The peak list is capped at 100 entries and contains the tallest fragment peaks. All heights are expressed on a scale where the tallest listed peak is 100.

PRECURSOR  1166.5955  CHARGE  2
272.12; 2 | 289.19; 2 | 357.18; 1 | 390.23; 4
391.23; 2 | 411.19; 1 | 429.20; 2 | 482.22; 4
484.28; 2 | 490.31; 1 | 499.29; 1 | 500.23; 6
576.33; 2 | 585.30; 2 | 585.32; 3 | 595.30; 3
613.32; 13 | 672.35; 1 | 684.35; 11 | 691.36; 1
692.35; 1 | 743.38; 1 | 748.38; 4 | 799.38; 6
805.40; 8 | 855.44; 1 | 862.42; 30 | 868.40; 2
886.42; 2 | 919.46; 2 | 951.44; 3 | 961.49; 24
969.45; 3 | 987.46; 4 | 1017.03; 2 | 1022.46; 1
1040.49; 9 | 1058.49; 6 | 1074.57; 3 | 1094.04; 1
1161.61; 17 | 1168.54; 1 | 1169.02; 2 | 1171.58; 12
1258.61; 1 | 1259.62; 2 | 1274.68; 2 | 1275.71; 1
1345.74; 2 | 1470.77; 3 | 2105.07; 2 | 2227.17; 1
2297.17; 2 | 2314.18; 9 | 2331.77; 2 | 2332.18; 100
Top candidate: EVAEALADSTAISIVGGGDSVTAAK
ID confidence: 99%
Could also be: nothing close
Mods: none
Monoisotopic mass: 2331.1805 Da
Precursor error: -1.8 ppm
Share of listed intensity explained: 87%
Cleavages seen: 19 of 24
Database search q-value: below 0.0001
Protein's organism: Akkermansia muciniphila
Observed mass: 2331.176 Da
Residues whose order the peaks leave open: E1-A3, S20-V21, A23-K25
What each peak is:
  272.12 AEA internal
  289.19 y3
  390.23 y4
  411.19 b4-18
  429.20 b4
  482.22 b5-18
  500.23 b5
  576.33 y6
  585.32 a6
  595.30 b6-18
  613.32 b6
  684.35 b7
  691.36 y7
  748.38 y8
  799.38 b8
  805.40 y9
  862.42 y10
  868.40 b9-18
  886.42 b9
  961.49 y11
  969.45 b10-18
  987.46 b10
  1017.03 y22^2+
  1040.49 b11-18
  1058.49 b11
  1074.57 y12
  1161.61 y13
  1171.58 b12
  1258.61 b13
  1274.68 y14
  1345.74 y15
  1470.77 b15
  2332.18 parent

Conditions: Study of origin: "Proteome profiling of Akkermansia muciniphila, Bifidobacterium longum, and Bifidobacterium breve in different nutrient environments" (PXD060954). Sample: Akkermansia muciniphila ATCC BAA-835. Conditions of this sample: strain: ATCC BAA-835; treatment: monoculture; medium: BHI base medium; material: cell pellet; time: 24 h. Protease: trypsin. The data come from timsTOF Pro.